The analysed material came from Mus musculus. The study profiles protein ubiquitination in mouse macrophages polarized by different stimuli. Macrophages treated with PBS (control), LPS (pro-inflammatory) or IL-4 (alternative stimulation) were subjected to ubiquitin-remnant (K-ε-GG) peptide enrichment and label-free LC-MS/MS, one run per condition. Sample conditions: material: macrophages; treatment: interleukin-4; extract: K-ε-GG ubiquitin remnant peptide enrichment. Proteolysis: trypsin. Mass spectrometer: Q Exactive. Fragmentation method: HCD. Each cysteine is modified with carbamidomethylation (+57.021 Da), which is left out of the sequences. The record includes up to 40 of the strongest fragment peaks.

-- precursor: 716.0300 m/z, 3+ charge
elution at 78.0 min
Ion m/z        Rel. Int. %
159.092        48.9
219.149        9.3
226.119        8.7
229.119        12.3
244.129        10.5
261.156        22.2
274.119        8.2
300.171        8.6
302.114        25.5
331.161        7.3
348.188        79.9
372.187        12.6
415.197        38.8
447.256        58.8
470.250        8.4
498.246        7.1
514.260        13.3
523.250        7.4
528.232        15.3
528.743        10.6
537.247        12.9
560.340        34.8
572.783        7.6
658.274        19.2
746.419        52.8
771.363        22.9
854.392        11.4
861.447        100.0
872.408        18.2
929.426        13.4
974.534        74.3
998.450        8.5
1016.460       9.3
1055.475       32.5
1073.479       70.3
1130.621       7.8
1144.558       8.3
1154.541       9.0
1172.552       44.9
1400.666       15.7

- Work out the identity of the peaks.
  - 159.092: imm W
- 219.149: a2
- 229.119: ID internal
- 244.129: y2-17
- 261.156: y2
- 274.119: DW-28 internal
- 300.171: WL internal
- 302.114: DW internal
- 331.161: y3-17
- 348.188: y3
- 415.197: IDW internal
- 447.256: y4
- 470.250: a4
- 498.246: b4
- 537.247: b10^2+
- 560.340: y5
- 658.274: b5
- 746.419: y6
- 771.363: b6
- 854.392: b7-18
- 861.447: y7
- 872.408: b7
- 929.426: b8
- 974.534: y8
- 998.450: b9-18
- 1016.460: b9
- 1055.475: b10-18
- 1073.479: b10
- 1130.621: y10
- 1144.558: a11
- 1154.541: b11-18
- 1172.552: b11
- 1400.666: b13

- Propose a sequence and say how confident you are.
  VFNHCLTGSGVIDWLVSNK
Probability: 0.99
Alternatives: none in contention

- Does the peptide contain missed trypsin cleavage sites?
  Zero.

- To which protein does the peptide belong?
  Pleckstrin (Plek, Q9JHK5), residues 151 to 169.